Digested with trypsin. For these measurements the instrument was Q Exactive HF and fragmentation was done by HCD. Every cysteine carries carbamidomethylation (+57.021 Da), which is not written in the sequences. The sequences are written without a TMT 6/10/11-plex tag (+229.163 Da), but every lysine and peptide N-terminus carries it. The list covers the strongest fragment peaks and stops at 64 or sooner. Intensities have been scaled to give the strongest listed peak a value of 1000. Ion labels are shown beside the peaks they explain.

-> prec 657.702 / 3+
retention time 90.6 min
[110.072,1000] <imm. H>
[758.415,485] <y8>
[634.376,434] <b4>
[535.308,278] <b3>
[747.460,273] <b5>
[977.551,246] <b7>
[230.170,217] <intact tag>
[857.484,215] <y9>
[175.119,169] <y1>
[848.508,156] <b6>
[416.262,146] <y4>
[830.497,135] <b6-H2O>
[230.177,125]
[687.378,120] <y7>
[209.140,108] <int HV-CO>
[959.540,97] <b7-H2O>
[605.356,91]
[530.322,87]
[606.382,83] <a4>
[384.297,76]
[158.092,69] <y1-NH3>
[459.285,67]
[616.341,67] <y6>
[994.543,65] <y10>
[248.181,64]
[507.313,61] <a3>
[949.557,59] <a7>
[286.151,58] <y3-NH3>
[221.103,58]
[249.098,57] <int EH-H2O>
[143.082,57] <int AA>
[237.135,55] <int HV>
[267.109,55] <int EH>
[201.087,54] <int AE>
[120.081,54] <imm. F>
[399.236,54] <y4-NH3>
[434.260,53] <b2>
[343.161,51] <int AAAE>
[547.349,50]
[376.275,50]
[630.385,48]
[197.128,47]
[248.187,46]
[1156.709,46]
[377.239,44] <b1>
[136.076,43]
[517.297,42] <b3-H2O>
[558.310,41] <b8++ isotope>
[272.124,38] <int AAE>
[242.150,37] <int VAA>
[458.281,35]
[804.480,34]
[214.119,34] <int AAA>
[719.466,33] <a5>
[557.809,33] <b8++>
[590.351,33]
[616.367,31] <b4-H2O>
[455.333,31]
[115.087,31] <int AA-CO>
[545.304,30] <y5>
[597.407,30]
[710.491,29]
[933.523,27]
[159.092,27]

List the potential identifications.
FGTVLTEHVAAAELGAR (0.99)

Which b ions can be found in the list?
b1, b2, b3, b4, b5, b6, b7 and b8.

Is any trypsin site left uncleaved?
No missed cleavages.

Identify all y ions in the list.
y1, y4, y5, y6, y7, y8, y9 and y10.

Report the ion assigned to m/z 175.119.
Peak m/z 175.119 -> y1: the last residue (R), charge 1+.